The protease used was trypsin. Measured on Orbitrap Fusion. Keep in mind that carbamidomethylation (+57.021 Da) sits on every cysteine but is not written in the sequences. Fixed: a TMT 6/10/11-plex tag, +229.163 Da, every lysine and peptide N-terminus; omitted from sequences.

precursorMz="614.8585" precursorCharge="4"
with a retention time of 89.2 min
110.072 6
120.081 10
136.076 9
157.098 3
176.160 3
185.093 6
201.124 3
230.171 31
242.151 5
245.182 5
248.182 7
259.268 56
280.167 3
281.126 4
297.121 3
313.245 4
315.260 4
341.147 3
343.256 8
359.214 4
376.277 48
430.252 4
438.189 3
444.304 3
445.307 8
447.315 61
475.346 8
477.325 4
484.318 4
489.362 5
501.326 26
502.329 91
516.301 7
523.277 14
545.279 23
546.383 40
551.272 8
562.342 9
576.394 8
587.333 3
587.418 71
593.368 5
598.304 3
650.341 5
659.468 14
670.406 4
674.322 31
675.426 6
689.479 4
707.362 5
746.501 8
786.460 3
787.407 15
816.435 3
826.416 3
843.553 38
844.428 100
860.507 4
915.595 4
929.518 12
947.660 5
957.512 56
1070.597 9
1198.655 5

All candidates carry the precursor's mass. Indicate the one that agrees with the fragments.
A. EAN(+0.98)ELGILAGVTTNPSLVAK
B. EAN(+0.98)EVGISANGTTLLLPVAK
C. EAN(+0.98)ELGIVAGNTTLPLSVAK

The answer is A.

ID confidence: firm
Peak annotations: internal GV 157.10, internal PS 185.09, internal VT 201.12, cleaved tag 230.17, internal LAG 242.15, b1+ 359.21, y1+ 376.28, b2+ 430.25, y2+ 447.32, b3+ 545.28, y3+ 546.38, y4+ 659.47, b4+ 674.32, y5+ 746.50, b5+ 787.41, a6+ 816.44, b6-H2O+ 826.42, y6+ 843.55, b6+ 844.43, a7+ 929.52, b7+ 957.51, b8+ 1070.60, b10+ 1198.66